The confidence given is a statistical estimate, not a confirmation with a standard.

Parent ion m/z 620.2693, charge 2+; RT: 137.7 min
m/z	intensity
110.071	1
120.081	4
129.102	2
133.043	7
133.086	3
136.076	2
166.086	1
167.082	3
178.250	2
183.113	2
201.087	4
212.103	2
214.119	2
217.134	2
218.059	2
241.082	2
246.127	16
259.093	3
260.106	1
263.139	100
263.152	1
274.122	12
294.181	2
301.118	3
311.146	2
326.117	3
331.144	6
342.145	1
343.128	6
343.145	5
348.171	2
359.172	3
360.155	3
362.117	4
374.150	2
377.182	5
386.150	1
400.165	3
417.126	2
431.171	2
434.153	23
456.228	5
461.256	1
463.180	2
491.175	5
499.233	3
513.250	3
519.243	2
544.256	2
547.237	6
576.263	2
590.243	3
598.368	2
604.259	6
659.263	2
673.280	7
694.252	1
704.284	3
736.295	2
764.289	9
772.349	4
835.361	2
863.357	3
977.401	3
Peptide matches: {"C(cam)LC(cam)LGC(cam)VNPF": "high, 99%"}
PTMs: carbamidomethylation on C1, carbamidomethylation on C3 and carbamidomethylation on C6
Molecular formula: C52H82N14O15S3
Precursor mass error: -0.5 ppm
Intensity explained: 70%
Backbone bonds with an ion: 8 of 9
Organism: Homo sapiens
Precursor neutral mass: 1238.524 Da
Specificity: one end was not made by the enzyme
Order not shown by the fragments: C1-L2
Peak assignments: 166.086 y1 | 263.139 y2 | 377.182 y3 | 274.122 b2 | 434.153 b3 | 547.237 b4 | 604.259 b5 | 764.289 b6 | 863.357 b7 | 977.401 b8 | 359.172 y3-H2O | 360.155 y3-NH3 | 133.043 a1 | 246.127 a2 | 519.243 a4 | 576.263 a5 | 736.295 a6 | 835.361 a7 | 212.103 int. NP | 214.119 int. VN | 218.059 int. GC(cam) | 260.106 int. C(cam)V | 331.144 int. C(cam)LG | 374.150 int. C(cam)VN | 431.171 int. GC(cam)VN | 491.175 int. C(cam)LGC(cam) | 120.081 immonium F

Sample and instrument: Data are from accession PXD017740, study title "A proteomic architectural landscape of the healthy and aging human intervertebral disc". Organism: Homo sapiens. Proteins were cut into peptides with trypsin. The mass spectrometer used was Orbitrap Fusion Lumos, with HCD as the fragmentation method.